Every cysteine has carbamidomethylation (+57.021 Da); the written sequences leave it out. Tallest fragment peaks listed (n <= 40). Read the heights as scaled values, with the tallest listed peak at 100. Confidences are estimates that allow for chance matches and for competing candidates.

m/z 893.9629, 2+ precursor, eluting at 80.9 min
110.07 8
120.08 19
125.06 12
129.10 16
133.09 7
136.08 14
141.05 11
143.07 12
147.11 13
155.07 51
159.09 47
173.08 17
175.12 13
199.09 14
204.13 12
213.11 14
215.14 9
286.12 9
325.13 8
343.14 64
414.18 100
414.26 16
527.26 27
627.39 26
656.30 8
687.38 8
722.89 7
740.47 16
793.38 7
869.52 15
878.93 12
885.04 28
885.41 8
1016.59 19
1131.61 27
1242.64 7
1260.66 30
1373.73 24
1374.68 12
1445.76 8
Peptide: (+27.99)-QWALEDFEIGRPLGK
ID confidence: 90%
Modified residues: formylation on the N-terminus
Theoretical neutral mass: 1785.9050 Da
Matched intensity: 63%
Bonds covered: 10 of 14
Protein match: Aurora kinase A (AURKA, O14965)
Position in protein: 127-141
Measured neutral mass: 1785.911 Da
Residues the ladder does not order: Q1-W2, G10-L13
Interpreted peaks:
  414.18 b3
  343.14 b2
  159.09 Imm-W
  1260.66 y11
  1131.61 y10
  527.26 b4
  627.39 y6
  1373.73 y12
  120.08 Imm-F
  1016.59 y9
  740.47 y7
  129.10 y1-H2O
  869.52 y8
  147.11 y1
  204.13 y2
  656.30 b5
  325.13 b2-H2O
  722.89 y13++
  1242.64 y11-H2O

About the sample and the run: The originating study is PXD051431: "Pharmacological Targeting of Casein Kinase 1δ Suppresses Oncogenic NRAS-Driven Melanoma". In terms of species, the sample is from Homo sapiens. Sample details: material: cells; treatment: bait: FLAG-S-USP46; extract: tandem affinity purification (anti-FLAG then S-protein). Digested with trypsin. The measurements used Q Exactive as the mass spectrometer and HCD for fragmentation.